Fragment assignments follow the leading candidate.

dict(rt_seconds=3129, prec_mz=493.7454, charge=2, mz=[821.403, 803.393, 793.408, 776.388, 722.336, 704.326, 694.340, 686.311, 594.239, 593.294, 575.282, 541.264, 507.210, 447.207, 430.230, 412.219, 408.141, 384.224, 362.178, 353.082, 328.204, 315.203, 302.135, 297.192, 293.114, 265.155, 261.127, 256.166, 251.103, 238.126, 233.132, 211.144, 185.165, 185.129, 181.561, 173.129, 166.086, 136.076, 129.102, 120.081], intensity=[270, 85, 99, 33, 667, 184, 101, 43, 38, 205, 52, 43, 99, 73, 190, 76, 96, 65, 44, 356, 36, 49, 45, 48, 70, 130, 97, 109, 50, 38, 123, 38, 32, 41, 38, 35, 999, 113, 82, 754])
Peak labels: 166.086: y1 +F, 265.155: y2 +V, 315.203: b3 +KSV, 430.230: b4 +D, 593.294: b5 +Y, 722.336: b6 +E, 821.403: b7 +V, 297.192: b3-18, 412.219: b4-18, 575.282: b5-18, 704.326: b6-18, 803.393: b7-18, 694.340: a6, 793.408: a7, 293.114: internal-YE, 302.135: internal-SVD, 408.141: internal-DYE, 507.210: internal-VDYE, 120.081: imm F, 136.076: imm Y
Peptide call: KSVDYEVF
Conf.: near certain
PTMs: none
Elemental formula: C46H67N9O15
Mass error: +0.6 ppm
Matched intensity: 75%
Backbone bonds with an ion: 5 of 7
Source protein: Acylphosphatase-2 (ACYP2, P14621)
Residues: 8-15
Taxon: Homo sapiens
Measured neutral mass: 985.476 Da
Order taken from the database: K1-V3

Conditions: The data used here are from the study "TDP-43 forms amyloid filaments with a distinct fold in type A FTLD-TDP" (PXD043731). The sample was obtained from Homo sapiens. Digestion protease: chymotrypsin. Which instrument and fragmentation? Orbitrap Eclipse and HCD.